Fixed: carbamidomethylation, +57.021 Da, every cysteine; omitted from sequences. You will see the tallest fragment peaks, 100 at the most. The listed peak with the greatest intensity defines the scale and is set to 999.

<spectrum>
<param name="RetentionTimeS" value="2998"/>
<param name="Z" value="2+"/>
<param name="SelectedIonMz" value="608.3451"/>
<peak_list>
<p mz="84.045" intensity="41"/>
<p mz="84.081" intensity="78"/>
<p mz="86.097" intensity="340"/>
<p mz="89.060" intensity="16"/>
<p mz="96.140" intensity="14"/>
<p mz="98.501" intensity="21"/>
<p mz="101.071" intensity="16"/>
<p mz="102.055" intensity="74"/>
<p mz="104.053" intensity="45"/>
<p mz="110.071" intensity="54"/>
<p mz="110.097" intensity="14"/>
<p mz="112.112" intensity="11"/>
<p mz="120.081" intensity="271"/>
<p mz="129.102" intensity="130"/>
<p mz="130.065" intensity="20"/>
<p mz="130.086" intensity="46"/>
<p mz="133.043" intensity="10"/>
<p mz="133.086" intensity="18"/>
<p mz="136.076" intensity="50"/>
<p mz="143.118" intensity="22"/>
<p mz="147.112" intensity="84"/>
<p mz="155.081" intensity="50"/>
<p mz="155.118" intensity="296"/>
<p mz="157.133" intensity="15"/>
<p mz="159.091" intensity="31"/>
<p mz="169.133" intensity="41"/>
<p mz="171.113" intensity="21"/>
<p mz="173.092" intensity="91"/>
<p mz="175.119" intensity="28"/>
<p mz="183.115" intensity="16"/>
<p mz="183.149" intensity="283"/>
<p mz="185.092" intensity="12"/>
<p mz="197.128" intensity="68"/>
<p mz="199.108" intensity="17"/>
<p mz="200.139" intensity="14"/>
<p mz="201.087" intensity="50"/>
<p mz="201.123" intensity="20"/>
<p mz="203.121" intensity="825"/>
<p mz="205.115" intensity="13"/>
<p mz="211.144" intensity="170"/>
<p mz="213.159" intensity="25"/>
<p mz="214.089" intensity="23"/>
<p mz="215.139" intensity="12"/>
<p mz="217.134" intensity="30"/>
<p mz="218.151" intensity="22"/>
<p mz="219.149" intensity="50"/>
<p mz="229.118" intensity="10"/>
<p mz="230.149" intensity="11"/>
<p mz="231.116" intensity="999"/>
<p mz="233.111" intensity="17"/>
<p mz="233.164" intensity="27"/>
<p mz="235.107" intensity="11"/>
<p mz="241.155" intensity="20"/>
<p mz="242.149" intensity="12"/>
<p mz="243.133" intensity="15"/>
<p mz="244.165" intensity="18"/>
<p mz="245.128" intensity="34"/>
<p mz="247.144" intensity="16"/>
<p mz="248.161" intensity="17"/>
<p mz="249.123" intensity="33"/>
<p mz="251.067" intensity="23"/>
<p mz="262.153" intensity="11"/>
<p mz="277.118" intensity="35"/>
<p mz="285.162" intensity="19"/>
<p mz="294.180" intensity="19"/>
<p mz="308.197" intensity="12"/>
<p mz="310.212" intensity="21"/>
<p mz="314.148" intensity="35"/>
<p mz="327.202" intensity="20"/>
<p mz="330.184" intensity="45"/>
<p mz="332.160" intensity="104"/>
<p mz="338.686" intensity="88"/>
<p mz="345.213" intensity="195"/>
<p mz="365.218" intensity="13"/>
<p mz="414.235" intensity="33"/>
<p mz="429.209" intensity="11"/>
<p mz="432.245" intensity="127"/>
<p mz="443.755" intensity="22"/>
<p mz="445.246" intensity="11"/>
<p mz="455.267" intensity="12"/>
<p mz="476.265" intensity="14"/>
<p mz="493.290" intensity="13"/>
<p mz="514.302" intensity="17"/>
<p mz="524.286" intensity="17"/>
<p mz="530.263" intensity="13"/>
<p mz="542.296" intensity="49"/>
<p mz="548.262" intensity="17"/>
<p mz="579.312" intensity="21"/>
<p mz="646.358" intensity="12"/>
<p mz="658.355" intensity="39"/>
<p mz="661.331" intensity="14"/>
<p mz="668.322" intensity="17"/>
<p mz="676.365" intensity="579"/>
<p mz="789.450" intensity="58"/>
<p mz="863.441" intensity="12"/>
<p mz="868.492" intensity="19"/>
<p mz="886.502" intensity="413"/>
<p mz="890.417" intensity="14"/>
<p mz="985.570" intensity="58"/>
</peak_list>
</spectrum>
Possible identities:
#1 VMVPLPFSPTK, 99%
Molecular formula: C58H94N12O14S
Monoisotopic mass: 1214.6733 Da
Bond coverage: 9 of 10
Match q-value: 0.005
Fragment assignments: {"231.12": "b2", "203.12": "a2", "676.37": "y6", "886.50": "y8", "86.10": "Imm-L/I", "183.15": "internal PL-CO", "120.08": "Imm-F", "345.21": "y3", "211.14": "internal PL", "129.10": "y1-H2O", "432.25": "y4", "332.16": "internal PFS", "338.69": "y6++", "147.11": "y1", "84.08": "Imm-K-NH3", "197.13": "internal VP", "789.45": "y7", "985.57": "y9", "542.30": "internal PLPFS", "130.09": "y1-NH3", "104.05": "Imm-M", "330.18": "b3", "169.13": "internal VP-CO", "658.36": "y6-H2O", "314.15": "internal PFS-H2O", "245.13": "internal PF", "414.24": "y4-H2O", "217.13": "internal PF-CO", "443.76": "y8++", "310.21": "internal VPL", "171.11": "internal PT-CO", "579.31": "y5", "327.20": "y3-H2O", "868.49": "y8-H2O", "248.16": "y2", "199.11": "internal PT", "493.29": "y9++", "530.26": "internal PFSPT", "455.27": "internal PLPF", "308.20": "internal PLP", "185.09": "internal SP", "230.15": "y2-H2O", "429.21": "internal PFSP", "235.11": "internal FS", "445.25": "internal LPFS"}

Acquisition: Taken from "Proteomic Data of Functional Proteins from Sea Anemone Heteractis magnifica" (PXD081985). The enzyme used for digestion was trypsin. The mass spectrometer used was Q Exactive, with HCD as the fragmentation method.